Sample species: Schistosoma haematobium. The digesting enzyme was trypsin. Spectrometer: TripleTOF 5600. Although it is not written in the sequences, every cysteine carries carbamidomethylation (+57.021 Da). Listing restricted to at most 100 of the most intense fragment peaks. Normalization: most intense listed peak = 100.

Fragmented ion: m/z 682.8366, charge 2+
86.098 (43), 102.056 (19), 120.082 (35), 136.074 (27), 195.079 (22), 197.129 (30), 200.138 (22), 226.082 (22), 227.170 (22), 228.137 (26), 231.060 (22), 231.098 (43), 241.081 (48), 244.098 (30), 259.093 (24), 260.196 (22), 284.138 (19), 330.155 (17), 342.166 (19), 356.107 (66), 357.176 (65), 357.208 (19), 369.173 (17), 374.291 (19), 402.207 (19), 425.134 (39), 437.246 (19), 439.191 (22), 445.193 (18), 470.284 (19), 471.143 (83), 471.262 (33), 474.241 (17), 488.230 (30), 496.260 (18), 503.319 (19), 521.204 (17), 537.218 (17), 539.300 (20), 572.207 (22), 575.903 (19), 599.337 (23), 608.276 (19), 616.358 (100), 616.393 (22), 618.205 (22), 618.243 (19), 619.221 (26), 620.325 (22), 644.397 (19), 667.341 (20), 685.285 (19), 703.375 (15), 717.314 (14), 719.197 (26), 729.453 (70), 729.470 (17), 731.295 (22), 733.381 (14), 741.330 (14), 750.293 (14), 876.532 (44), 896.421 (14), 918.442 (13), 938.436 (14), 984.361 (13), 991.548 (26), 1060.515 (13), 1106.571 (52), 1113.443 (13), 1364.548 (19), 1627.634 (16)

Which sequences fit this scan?
EEDDFINELLK - secure

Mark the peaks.
- y(5), 616.36
- b(4)-H2O, 471.14
- y(6), 729.45
- b(3)-H2O, 356.11
- internal INE, 357.18
- y(9), 1106.57
- b(2)-H2O, 241.08
- y(7), 876.53
- Imm-L/I, 86.10
- a(2), 231.10
- Imm-F, 120.08
- internal NE, 244.10
- internal IN, 228.14
- y(8), 991.55
- b(2), 259.09
- y(5)-NH3, 599.34
- y(2), 260.20
- internal IN-CO, 200.14
- internal DD, 231.06
- b(6)-H2O, 731.30
- internal NE-H2O, 226.08
- b(5)-H2O, 618.21
- a(1), 102.06

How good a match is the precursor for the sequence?
Compared with the calculated m/z (682.8326), the error amounts to +5.8 ppm.

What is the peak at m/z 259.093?
You are looking at b(2) at m/z 259.093, which corresponds to the first 2 residues (EE), charge 1+.

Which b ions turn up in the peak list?
b2.

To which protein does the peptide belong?
Uridylate-specific endoribonuclease (MS3_00002275, A0A094ZF46), residues 146 to 156 (other genes whose proteins hold it: 3).